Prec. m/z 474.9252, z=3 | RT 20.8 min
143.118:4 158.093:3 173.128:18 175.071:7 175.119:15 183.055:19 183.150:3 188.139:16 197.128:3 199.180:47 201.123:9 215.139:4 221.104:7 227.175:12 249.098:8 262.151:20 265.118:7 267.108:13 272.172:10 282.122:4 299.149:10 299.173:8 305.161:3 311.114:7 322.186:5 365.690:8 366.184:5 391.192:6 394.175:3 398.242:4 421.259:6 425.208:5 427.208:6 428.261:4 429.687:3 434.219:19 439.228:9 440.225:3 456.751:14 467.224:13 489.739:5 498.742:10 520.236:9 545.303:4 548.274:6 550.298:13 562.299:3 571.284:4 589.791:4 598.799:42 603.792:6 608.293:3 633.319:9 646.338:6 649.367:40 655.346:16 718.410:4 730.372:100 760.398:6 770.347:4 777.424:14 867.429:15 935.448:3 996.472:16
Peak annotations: y1 (175.119) | y2 (262.151) | y3 (391.192) | y4 (520.236) | y5 (633.319) | y6 (730.372) | y6++ (365.690) | y7 (867.429) | y7++ (434.219) | y8 (996.472) | y8++ (498.742) | y9++ (548.274) | y10++ (598.799) | y11++ (655.346) | b2 (227.175) | y1-NH3 (158.093) | y8-H2O++ (489.739) | y10-H2O++ (589.791) | y11-H2O++ (646.338) | a2 (199.180) | internal TV-CO (173.128) | internal LT-H2O (197.128) | internal TV (201.123) | internal LT (215.139) | internal Q(+0.98)H (267.108) | internal TVQ(+0.98)H (467.224)
Candidate: LLTVQ(+0.98)HPLEESR (0.99)
Modified residues: deamidation on Q5
Theoretical neutral mass: 1421.7514 Da
Explained intensity: 60%
Backbone bonds with an ion: 11 of 11
Source protein: SCY1-like protein 2 (SCYL2, Q6P3W7)
Species: Homo sapiens
Observed mass: 1421.754 Da

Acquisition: The sample under study is from Homo sapiens. The sample: run type: fraction series; strain: Jurkat; material: cell lysate; extract: ubiquitinated peptides (COFRADIC enrichment); method: Q Exactive. Proteins were digested with trypsin. The fragments were produced by HCD.